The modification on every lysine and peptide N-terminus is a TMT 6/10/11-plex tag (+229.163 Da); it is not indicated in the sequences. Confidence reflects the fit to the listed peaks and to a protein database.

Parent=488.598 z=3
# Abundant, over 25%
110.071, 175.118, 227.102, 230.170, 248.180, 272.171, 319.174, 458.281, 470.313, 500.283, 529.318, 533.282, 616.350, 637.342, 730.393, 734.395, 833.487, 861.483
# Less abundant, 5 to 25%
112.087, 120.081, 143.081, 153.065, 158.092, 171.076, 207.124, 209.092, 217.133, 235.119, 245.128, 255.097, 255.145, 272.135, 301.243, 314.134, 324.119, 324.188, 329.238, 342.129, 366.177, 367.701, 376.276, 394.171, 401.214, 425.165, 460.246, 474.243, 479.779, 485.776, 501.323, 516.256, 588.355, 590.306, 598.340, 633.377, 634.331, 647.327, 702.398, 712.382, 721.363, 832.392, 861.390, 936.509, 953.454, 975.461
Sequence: VEASNPHVEPR
P(correct): 99%
Not ruled out: n/a
Explained intensity: 62%
Backbone bonds with an ion: 10 of 10
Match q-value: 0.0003
Observed mass: 1462.772 Da
Residues whose order the peaks leave open: none
Annotated peaks: H immonium 110.071, R-NH3 immonium 112.087, y(1)-NH3 158.092, y(1) 175.118, int(PH-CO) 207.124, int(EP-H2O) 209.092, int(EP) 227.102, whole tag 230.170, int(PH) 235.119, y(2)-NH3 255.145, y(2) 272.171, a(1) 301.243, y(5) 2+ 319.174, b(1) 329.238, int(HVE) 366.177, y(6) 2+ 367.701, y(3) 401.214, b(2) 458.281, b(7)-NH3 2+ 474.243, y(4) 500.283, a(3) 501.323, b(3) 529.318, a(4) 588.355, b(4)-H2O 598.340, b(4) 616.350, y(5) 637.342, a(5) 702.398, b(5)-H2O 712.382, b(5) 730.393, y(6) 734.395

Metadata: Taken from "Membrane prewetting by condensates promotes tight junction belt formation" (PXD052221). Taxonomy: Canis lupus familiaris. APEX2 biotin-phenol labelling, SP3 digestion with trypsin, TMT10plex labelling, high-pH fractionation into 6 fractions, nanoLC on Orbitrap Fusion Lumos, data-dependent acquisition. Sample details: strain: MDCK-II. For digestion, trypsin was used. Data were collected on Orbitrap Fusion Lumos.